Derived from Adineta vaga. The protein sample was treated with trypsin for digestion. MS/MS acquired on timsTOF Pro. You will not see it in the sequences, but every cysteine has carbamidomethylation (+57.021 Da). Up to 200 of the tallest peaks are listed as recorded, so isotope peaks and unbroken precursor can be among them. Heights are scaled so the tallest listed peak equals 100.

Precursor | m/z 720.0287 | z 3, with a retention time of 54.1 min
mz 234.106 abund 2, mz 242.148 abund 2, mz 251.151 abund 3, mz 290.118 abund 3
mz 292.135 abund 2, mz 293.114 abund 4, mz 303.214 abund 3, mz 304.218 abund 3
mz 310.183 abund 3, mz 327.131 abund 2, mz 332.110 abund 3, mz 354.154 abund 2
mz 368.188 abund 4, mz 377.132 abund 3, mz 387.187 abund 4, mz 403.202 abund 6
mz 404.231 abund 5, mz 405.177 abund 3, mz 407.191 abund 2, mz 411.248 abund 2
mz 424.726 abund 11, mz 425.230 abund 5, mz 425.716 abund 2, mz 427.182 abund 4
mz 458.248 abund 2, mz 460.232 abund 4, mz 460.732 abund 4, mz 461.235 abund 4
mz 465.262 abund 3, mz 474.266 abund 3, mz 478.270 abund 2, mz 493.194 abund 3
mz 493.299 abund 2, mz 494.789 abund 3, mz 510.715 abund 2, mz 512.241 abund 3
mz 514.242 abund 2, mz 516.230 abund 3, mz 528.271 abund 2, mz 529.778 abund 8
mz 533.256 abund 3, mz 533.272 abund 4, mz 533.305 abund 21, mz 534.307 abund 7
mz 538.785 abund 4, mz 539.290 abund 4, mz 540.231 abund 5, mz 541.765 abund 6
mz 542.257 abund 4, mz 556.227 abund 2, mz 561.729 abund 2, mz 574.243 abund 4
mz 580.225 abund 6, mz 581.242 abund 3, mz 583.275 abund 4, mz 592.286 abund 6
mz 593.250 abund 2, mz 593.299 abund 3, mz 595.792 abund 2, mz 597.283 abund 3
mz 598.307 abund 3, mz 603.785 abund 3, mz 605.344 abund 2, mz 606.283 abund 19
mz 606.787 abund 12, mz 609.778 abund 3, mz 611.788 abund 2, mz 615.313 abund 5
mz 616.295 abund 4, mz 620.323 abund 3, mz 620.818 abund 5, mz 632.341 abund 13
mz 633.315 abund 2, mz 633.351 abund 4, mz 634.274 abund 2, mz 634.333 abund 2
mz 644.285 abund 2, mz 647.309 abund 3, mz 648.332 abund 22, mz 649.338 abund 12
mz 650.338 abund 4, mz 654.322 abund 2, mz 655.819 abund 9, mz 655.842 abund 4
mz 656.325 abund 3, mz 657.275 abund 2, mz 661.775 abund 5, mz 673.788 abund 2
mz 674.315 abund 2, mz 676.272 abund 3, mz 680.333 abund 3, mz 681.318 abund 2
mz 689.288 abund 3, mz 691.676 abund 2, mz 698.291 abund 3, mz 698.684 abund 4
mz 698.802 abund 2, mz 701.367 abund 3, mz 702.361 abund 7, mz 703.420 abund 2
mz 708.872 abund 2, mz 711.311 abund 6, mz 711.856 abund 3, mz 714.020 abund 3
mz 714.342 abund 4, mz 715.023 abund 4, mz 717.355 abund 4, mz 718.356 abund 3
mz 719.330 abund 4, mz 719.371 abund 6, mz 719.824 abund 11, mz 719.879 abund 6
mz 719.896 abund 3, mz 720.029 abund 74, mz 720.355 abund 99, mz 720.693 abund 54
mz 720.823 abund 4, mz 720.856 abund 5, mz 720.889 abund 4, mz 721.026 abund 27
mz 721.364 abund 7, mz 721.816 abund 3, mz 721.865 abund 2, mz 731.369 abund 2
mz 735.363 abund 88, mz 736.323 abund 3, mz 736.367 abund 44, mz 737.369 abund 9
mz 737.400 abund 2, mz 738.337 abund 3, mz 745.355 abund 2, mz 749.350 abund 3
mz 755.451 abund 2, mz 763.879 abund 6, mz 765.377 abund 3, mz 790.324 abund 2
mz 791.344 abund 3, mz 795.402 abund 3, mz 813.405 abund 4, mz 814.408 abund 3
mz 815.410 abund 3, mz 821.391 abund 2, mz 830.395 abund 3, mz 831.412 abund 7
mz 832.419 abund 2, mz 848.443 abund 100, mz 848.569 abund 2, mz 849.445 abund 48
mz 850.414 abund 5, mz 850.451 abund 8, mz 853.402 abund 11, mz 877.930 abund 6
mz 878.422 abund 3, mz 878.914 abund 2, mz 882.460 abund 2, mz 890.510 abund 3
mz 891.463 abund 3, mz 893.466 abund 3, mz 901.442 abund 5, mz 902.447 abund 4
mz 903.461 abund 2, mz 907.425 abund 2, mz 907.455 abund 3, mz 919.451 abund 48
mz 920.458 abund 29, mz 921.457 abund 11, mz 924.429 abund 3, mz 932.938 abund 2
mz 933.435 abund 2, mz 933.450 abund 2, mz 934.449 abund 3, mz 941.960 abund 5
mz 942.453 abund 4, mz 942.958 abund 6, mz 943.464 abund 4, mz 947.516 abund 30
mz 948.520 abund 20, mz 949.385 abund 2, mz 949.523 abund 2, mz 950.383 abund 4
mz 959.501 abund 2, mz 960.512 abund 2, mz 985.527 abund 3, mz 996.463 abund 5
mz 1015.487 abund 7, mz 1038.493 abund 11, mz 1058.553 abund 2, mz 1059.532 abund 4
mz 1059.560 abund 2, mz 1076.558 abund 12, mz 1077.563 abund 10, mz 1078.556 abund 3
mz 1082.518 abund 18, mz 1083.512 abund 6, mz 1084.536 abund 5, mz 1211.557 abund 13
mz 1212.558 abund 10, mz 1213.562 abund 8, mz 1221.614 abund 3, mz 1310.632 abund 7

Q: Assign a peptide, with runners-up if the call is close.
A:
1. KFQEVSEAYEVLSDETKR - 0.99

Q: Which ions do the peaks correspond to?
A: 848.443 (y7) | 735.363 (y6) | 720.029 (p 3+) | 849.445 (y7 isotope) | 919.451 (b8) | 736.367 (y6 isotope) | 947.516 (y8) | 920.458 (b8 isotope) | 648.332 (y5) | 533.305 (y4) | 948.520 (y8 isotope) | 606.283 (b10 2+) | 1082.518 (b9) | 1211.557 (b10) | 632.341 (b5) | 606.787 (b10 2+ isotope) | 1076.558 (y9) | 649.338 (y5 isotope) | 921.457 (b8 2nd isotope) | 424.726 (y7 2+) | 1212.558 (b10 isotope) | 1077.563 (y9 isotope) | 655.819 (b11 2+) | 737.369 (y6 2nd isotope) | 1213.562 (b10 2nd isotope) | 850.451 (y7 2nd isotope) | 529.778 (y9-H2O 2+) | 1015.487 (y17 2+) | 831.412 (y7-NH3) | 534.307 (y4 isotope) | 1310.632 (b11) | 763.879 (y13 2+) | 877.930 (y15 2+) | 541.765 (b9 2+) | 1083.512 (b9 isotope) | 942.958 (y16 2+ 2nd isotope) | 901.442 (b8-H2O) | 615.313 (b5-NH3) | 425.230 (y7 2+ isotope) | 404.231 (b3) | 941.960 (y16 2+) | 942.453 (y16 2+ isotope) | 538.785 (y9 2+) | 650.338 (y5 2nd isotope) | 460.732 (b8 2+ isotope) | 943.464 (y16 2+ 3rd isotope) | 461.235 (b8 2+ 2nd isotope) | 539.290 (y9 2+ isotope) | 293.114 (int. YE) | 533.272 (b4) | 717.355 (y6-H2O) | 460.232 (b8 2+) | 714.342 (p-NH3 3+) | 1059.532 (y9-NH3) | 813.405 (y14 2+) | 387.187 (int. VSEA) | 655.842 (y11 2+) | 902.447 (b8-H2O isotope) | 368.188 (y6 2+) | 474.266 (y8 2+) | 405.177 (int. FQE) | 701.367 (b6-H2O) | 620.323 (y10 2+) | 465.262 (y8-H2O 2+) | 597.283 (b10-H2O 2+) | 891.463 (a8) | 714.020 (p-H2O 3+) | 830.395 (b7-H2O) | 303.214 (y2) | 718.356 (y6-H2O isotope) | 1221.614 (y10-H2O) | 647.309 (b11-NH3 2+) | 533.256 (b9-NH3 2+) | 493.194 (int. EAYE) | 332.110 (int. SDE) | 656.325 (b11 2+ isotope) | 1059.560 (y9-H2O isotope) | 1058.553 (y9-H2O) | 932.938 (y16-H2O 2+) | 949.523 (y8 2nd isotope) | 832.419 (y7-NH3 isotope) | 933.435 (y16-H2O 2+ isotope)

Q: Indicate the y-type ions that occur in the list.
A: y2, y4, y5, y6, y7, y8, y9, y10, y11, y13, y14, y15, y16 and y17.

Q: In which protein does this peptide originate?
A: Uncharacterized protein (EDS130_LOCUS33512, A0A815HPL0, Adineta ricciae), residues 119 to 136; number of other genes with the same peptide: 2.